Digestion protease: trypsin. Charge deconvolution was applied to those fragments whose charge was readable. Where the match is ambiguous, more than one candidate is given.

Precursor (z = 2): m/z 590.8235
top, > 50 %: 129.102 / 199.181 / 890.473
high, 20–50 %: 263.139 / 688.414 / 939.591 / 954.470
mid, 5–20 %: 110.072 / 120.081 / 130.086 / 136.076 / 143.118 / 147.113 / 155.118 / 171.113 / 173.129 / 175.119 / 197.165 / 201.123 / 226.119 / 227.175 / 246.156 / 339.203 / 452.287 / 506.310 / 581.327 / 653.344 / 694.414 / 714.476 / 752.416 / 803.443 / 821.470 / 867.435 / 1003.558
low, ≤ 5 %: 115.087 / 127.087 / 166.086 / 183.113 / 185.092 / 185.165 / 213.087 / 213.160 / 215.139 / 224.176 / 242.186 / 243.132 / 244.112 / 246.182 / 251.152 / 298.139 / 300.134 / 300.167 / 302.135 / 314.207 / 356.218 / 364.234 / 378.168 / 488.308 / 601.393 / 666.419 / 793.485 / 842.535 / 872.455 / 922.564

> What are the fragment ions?
175.12: y1 +R, 246.16: y2 +A, 506.31: y4 +FL, 653.34: y5 +M[Oxidation], 752.42: y6 +V, 867.44: y7 +D, 954.47: y8 +S, 227.18: b2 +LI, 314.21: b3 +S, 688.41: y6-CH4SO, 803.44: y7-CH4SO, 890.47: y8-CH4SO, 1003.56: y9-CH4SO, 199.18: a2, 302.14: internal SDV, 120.08: imm. F

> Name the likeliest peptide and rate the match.
LISDVM[Oxidation]FLAR
Probability correct: 99%
Next best: none

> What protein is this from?
SFRICE_016836 (SFRICE_016836, A0A2H1VB75, Spodoptera frugiperda), residues 233 to 242 (not unique: other genes encoding it, 1).

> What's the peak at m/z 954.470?
The identity of the m/z 954.470 peak is y8: the last 8 residues (SDVMFLAR), charge 1+.